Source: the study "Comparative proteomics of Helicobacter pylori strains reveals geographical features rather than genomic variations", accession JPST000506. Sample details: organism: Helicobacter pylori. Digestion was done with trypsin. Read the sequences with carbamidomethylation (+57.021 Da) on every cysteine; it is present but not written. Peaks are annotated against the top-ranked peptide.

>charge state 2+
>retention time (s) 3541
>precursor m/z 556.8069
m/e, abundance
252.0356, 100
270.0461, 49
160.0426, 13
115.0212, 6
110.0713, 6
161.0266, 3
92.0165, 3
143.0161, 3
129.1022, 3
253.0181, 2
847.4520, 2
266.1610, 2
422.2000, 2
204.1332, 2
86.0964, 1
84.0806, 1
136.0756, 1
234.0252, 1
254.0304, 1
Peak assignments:
  204.1332 y2 +GK
  847.4520 y8
  266.1610 b2 +HK
  129.1022 y1-H2O
  84.0806 immonium K-NH3
  86.0964 immonium L/I
  110.0713 immonium H
Candidate: HKTDSVIQGK [low]
Neutral mass: 1111.599 Da